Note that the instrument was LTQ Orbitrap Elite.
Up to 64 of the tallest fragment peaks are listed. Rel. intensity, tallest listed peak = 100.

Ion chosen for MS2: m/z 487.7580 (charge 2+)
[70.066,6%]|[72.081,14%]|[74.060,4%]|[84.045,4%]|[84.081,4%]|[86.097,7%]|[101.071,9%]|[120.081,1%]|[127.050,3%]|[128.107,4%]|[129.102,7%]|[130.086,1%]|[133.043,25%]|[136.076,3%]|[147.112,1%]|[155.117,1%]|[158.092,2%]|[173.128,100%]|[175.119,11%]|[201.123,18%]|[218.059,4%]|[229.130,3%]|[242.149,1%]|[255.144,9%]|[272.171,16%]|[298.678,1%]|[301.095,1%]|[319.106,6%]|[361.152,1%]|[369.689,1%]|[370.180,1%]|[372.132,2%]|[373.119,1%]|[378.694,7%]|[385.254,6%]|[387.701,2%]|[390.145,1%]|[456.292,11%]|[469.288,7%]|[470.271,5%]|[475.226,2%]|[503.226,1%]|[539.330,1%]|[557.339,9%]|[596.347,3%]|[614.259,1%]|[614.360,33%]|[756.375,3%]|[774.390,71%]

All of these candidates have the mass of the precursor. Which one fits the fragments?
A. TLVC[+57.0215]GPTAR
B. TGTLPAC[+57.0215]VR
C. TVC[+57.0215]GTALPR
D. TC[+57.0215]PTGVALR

C, i.e. TVC[+57.0215]GTALPR.

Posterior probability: 99%
Fragment annotation: y1 (175.119) | y2 (272.171) | y3 (385.254) | y4 (456.292) | y5 (557.339) | y6 (614.360) | y7 (774.390) | y7^2 (387.701) | b2 (201.123) | b3 (361.152) | y1-NH3 (158.092) | y2-NH3 (255.144) | y5-H2O (539.330) | y6-H2O (596.347) | y6-H2O^2 (298.678) | y7-H2O (756.375) | y7-H2O^2 (378.694) | a1 (74.060) | a2 (173.128) | C[+57.0215]G internal (218.059) | C[+57.0215]GT-H2O internal (301.095) | C[+57.0215]GT internal (319.106) | C[+57.0215]GTA internal (390.145) | imm(P) (70.066) | imm(V) (72.081) | imm(L/I) (86.097) | imm(C(cam)) (133.043)